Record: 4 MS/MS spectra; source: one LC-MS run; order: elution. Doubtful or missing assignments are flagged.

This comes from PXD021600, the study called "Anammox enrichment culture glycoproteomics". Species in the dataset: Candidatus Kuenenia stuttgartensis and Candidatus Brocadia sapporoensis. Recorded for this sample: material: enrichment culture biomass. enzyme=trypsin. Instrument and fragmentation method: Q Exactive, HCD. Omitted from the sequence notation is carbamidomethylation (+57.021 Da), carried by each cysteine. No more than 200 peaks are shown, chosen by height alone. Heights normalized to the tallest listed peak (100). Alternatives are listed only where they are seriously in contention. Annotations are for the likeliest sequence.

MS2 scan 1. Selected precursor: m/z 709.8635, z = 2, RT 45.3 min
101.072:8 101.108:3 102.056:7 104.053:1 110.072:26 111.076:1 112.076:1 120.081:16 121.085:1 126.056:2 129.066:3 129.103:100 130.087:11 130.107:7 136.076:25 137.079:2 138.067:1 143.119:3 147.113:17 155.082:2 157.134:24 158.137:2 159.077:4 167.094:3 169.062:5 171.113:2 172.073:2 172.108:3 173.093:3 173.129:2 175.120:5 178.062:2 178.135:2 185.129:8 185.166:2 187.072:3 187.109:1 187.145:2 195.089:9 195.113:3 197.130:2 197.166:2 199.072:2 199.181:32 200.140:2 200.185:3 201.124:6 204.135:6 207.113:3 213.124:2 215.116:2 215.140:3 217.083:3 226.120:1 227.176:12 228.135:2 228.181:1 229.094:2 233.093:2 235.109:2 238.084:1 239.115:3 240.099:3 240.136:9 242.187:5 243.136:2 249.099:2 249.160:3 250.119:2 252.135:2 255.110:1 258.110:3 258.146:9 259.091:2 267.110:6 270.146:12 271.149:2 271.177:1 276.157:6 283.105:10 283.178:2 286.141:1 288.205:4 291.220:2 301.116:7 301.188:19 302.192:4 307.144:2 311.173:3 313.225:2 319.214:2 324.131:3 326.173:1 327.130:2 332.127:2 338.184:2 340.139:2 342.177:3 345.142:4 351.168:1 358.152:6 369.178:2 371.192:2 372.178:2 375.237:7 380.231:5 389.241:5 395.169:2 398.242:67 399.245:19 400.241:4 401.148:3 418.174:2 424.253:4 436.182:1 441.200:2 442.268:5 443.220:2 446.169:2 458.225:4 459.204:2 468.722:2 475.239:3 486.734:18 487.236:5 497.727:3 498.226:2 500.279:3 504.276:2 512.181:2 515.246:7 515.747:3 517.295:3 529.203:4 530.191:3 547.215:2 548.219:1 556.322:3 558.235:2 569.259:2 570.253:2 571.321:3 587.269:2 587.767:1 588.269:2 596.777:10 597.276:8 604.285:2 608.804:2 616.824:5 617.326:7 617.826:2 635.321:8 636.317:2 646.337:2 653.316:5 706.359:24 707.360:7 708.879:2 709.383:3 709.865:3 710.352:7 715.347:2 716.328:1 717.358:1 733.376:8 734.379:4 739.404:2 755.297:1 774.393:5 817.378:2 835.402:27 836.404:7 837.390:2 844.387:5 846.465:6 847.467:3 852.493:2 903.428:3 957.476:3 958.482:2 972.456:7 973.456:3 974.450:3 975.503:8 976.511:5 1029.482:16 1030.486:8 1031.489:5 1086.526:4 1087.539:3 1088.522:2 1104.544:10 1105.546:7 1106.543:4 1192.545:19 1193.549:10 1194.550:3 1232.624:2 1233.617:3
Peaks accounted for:
mz,ion
288.205,y2 +VR[+14.0157]
375.237,y3 +S
504.276,y4 +E
635.321,y5 +M
706.359,y6 +A
835.402,y7 +E
972.456,y8 +H
486.734,y8 2+
1029.482,y9 +G
515.246,y9 2+
1192.545,y10 +Y
596.777,y10 2+
653.316,y11 2+ +I
227.176,b2 +II
458.225,b8 2+
172.108,y1-NH3
271.177,y2-NH3
199.181,a2
709.865,p 2+
324.131,internal GHE
332.127,internal EAM
358.152,internal YGH
395.169,internal GHEA
102.056,imm. E
104.053,imm. M
110.072,imm. H
136.076,imm. Y
111.076,imm. H isotope
137.079,imm. Y isotope
200.185,a2 isotope
228.181,b2 isotope
487.236,y8 2+ isotope
515.747,y9 2+ isotope
597.276,y10 2+ isotope
707.360,y6 isotope
836.404,y7 isotope
973.456,y8 isotope
1030.486,y9 isotope
1031.489,y9 2nd isotope
1193.549,y10 isotope
1194.550,y10 2nd isotope
Suggested sequence: IIYGHEAMESVR[+14.0157] - 0.70; or IIYGHEAME[+14.0157]SVR - 0.05; or something else - 0.25
Same sequence; the site is what is uncertain.

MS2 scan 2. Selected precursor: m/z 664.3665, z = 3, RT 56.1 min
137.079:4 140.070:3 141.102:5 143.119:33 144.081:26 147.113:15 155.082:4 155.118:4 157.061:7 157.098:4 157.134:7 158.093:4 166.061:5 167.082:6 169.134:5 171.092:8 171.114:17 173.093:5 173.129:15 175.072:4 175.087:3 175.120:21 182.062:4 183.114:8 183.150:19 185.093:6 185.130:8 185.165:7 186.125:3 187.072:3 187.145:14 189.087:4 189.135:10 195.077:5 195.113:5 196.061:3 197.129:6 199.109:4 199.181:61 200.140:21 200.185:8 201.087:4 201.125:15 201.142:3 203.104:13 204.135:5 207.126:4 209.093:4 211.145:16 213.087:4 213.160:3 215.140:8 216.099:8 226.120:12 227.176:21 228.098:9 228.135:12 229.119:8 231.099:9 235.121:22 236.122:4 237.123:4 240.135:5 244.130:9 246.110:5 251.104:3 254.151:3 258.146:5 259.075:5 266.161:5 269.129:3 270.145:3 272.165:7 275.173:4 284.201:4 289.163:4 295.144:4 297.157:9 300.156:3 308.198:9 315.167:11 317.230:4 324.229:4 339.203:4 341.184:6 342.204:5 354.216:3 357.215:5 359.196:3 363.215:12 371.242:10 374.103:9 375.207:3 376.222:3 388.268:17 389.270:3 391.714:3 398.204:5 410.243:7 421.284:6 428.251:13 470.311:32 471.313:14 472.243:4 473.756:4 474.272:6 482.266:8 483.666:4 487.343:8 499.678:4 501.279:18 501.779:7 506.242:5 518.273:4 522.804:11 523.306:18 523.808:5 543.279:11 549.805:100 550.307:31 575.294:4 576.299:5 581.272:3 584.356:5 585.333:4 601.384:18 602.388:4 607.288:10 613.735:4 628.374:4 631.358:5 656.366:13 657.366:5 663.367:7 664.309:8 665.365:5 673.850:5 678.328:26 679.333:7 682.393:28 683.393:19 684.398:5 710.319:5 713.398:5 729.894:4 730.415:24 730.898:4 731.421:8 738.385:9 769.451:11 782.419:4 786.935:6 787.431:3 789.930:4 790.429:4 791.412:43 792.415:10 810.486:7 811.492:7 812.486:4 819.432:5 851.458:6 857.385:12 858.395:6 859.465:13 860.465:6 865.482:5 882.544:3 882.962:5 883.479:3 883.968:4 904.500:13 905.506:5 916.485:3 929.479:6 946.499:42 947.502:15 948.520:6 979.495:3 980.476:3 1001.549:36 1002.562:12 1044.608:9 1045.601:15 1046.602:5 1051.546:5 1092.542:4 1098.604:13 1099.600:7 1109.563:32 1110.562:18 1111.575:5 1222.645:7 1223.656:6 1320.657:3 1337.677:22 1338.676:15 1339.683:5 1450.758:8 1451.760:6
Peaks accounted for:
mz,ion
175.120,y1 +R
317.230,y2 +K[+14.0157]
388.268,y3 +A
487.343,y4 +V
601.384,y5 +N
730.415,y6 +E
859.465,y7 +E
946.499,y8 +S
473.756,y8 2+
1109.563,y9 +Y
1222.645,y10 +I
1337.677,y11 +D
1450.758,y12 +I
789.930,y13 2+ +K
882.962,y15 2+ +AD
227.176,b2 +II
769.451,b7
882.544,b8 +I
1045.601,b9 +Y
523.306,b9 2+
158.093,y1-NH3
371.242,y3-NH3
186.125,y3-NH3 2+
470.311,y4-NH3
584.356,y5-NH3
713.398,y6-NH3
929.479,y8-NH3
1092.542,y9-NH3
1320.657,y11-NH3
376.222,b7-H2O 2+
199.181,a2
300.156,internal IAD
315.167,internal ADK
342.204,internal IDI
357.215,internal DKI
428.251,internal IADK
472.243,internal DKID
200.185,a2 isotope
389.270,y3 isotope
471.313,y4-NH3 isotope
523.808,b9 2+ isotope
602.388,y5 isotope
731.421,y6 isotope
790.429,y13 2+ isotope
860.465,y7 isotope
947.502,y8 isotope
1046.602,b9 isotope
1110.562,y9 isotope
1111.575,y9 2nd isotope
1223.656,y10 isotope
1338.676,y11 isotope
1339.683,y11 2nd isotope
1451.760,y12 isotope
Suggested sequence: IIADKIDIYSEENVAK[+14.0157]R - 0.75; or IIADKIDIYSEENVAKR[+14.0157] - 0.15
Same sequence; the site is what is uncertain.

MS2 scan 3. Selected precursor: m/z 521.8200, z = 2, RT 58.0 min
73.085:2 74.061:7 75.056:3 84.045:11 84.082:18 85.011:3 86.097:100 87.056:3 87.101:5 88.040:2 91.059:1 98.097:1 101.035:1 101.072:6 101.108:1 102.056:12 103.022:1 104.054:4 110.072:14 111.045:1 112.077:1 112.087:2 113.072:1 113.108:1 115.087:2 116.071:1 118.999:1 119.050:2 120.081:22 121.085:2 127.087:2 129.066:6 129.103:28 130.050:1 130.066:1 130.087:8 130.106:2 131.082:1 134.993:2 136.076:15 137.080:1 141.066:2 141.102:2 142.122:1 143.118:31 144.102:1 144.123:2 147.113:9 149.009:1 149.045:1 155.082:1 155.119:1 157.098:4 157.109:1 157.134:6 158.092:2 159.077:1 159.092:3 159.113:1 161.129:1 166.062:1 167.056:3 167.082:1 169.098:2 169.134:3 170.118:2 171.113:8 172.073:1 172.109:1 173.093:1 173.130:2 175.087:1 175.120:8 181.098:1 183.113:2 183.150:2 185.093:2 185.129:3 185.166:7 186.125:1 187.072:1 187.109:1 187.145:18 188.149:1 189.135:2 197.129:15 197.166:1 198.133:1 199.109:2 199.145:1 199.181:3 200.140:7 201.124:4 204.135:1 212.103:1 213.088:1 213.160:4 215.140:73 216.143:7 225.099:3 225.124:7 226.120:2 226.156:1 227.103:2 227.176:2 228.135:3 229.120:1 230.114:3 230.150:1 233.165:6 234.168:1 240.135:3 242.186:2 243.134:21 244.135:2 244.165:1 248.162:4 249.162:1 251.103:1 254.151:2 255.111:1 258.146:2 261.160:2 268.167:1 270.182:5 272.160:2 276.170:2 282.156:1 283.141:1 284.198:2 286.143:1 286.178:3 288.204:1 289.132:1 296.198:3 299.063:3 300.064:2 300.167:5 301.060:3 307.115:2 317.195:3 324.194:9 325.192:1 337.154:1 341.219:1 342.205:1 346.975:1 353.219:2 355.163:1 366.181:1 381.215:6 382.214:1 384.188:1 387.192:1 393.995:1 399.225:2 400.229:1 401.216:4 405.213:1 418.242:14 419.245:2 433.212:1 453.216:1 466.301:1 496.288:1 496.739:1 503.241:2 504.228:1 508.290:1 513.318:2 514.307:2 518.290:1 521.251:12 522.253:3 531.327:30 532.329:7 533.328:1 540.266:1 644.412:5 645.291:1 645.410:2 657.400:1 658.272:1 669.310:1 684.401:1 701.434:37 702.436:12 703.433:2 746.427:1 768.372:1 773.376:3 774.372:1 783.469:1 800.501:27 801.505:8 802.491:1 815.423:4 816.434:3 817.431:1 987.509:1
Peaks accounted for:
mz,ion
189.135,y1 +R[+14.0157]
317.195,y2 +Q
418.242,y3 +T
531.327,y4 +L
644.412,y5 +I
701.434,y6 +G
800.501,y7 +V
243.134,b2 +EI
342.205,b3 +V
399.225,b4 +G
172.109,y1-NH3
300.167,y2-NH3
400.229,y3-H2O
401.216,y3-NH3
513.318,y4-H2O
684.401,y6-NH3
783.469,y7-NH3
225.124,b2-H2O
324.194,b3-H2O
381.215,b4-H2O
102.056,a1
215.140,a2
129.103,internal VG-CO
143.118,internal GI-CO
157.098,internal VG
171.113,internal GI
185.166,internal IV-CO
199.181,internal IL-CO
212.103,internal TQ-H2O
213.160,internal IV
227.176,internal IL
230.114,internal TQ
270.182,internal IVG
284.198,internal GIL
74.061,imm. T
84.045,imm. E-H2O
86.097,imm. L/I
101.072,imm. Q
87.101,imm. L/I isotope
144.123,internal GI-CO isotope
216.143,a2 isotope
382.214,b4-H2O isotope
419.245,y3 isotope
532.329,y4 isotope
533.328,y4 2nd isotope
645.410,y5 isotope
702.436,y6 isotope
703.433,y6 2nd isotope
801.505,y7 isotope
Suggested sequence: EIVGILTQR[+14.0157] - 0.70; or something else - 0.30

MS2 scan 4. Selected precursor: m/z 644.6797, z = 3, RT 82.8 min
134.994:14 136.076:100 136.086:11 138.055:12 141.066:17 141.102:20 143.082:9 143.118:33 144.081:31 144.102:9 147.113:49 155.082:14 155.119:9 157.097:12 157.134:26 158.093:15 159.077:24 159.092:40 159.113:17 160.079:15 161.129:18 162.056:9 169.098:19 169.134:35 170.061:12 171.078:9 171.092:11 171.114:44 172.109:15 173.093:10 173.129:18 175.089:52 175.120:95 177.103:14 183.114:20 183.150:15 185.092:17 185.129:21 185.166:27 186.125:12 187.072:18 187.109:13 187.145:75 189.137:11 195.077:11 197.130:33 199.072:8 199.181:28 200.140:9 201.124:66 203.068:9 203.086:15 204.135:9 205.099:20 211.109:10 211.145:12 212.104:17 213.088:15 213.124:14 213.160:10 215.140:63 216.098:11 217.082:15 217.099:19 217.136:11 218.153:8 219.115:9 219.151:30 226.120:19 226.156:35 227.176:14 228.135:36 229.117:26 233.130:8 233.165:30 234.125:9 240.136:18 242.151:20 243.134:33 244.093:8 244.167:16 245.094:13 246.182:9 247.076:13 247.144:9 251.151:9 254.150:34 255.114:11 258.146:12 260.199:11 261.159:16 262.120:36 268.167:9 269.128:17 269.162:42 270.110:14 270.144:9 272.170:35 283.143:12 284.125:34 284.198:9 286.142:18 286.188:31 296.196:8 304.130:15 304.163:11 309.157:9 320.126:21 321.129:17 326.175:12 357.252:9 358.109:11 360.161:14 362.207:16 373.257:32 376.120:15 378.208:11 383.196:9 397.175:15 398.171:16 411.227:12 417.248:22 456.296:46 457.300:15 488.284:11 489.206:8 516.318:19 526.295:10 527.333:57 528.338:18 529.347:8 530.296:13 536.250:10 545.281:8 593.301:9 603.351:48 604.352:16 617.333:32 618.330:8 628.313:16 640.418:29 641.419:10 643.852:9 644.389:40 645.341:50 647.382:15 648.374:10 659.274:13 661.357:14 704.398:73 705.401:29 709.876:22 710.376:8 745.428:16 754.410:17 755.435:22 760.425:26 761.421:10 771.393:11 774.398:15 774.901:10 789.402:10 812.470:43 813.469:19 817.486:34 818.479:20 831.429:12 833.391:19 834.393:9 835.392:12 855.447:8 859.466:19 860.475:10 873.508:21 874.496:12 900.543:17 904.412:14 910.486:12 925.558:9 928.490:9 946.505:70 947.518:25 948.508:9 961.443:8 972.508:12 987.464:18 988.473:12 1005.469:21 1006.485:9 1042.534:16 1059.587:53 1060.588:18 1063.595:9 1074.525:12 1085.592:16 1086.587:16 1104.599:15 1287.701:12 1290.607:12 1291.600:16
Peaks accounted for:
mz,ion
175.120,y1 +R
617.333,y5
745.428,y6 +K
859.466,y7 +N
946.505,y8 +S
1059.587,y9 +L
530.296,y9 2+
1287.701,y11 +DI
709.876,y12 2+ +M
774.398,y13 2+ +E
171.114,b2 +IG
158.093,y1-NH3
928.490,y8-H2O
254.150,b3-H2O
855.447,b8-H2O
143.118,a2
244.167,a3
618.330,y5 isotope
710.376,y12 2+ isotope
774.901,y13 2+ isotope
860.475,y7 isotope
1060.588,y9 isotope
Suggested sequence: IGTLEMDILSNKE[+14.0157]DAIR - 0.50; or IGTLEMDILSNKED[+14.0157]AIR - 0.25; or something else - 0.25
Same sequence; the site is what is uncertain.